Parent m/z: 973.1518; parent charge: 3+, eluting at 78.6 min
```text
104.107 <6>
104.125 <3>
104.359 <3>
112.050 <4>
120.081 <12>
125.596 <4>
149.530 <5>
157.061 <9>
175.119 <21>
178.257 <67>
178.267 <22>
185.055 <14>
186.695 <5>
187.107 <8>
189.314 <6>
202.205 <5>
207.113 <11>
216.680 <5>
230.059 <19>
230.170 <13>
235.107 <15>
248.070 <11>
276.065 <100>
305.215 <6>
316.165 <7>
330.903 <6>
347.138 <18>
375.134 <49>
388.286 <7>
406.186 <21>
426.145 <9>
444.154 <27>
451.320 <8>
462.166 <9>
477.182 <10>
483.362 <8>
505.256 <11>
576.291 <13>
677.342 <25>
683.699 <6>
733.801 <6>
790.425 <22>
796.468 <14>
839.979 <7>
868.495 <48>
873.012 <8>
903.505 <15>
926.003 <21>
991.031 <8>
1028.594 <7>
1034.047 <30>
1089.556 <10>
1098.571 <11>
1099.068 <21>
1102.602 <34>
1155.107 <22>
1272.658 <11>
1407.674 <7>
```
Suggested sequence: C(cam)DVSFLESEDGSGK(tmtpro)GAALITAVAC(cam)R, probability 99%
Formula: C116[13C]7H202N32[15N]2O43S2; Precursor mass error: +1.8 ppm; Intensity explained: 67%; Bonds covered: 18 of 24; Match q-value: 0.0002; Protein match: Hexokinase-2 (Hk2, O08528); Location: 886-910; Neutral mass: 2916.434 Da
Annotation: 120.081 is immonium F, 175.119 is y1, 187.107 is int VS, 207.113 is int SF-CO, 235.107 is int SF, 248.070 is a2, 276.065 is b2, 305.215 is whole tag, 347.138 is a3, 375.134 is b3, 406.186 is y3, 444.154 is b4-H2O, 462.166 is b4, 505.256 is y4, 576.291 is y5, 677.342 is y6, 790.425 is y7, 796.468 is y13^2+, 839.979 is y14^2+, 868.495 is y15^2+, 903.505 is y8, 926.003 is y16^2+, 1034.047 is y18^2+, 1089.556 is y19-H2O^2+, 1098.571 is y19^2+, 1099.068 is y19^2+ iso1, 1102.602 is y11, 1155.107 is y20^2+

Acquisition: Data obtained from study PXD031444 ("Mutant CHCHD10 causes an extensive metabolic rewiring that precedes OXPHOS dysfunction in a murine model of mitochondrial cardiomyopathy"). The sample is from Mus musculus. Recorded for this sample: material: heart. The protein sample was treated with trypsin for digestion. Instrument = Orbitrap Fusion Lumos; fragmentation = HCD.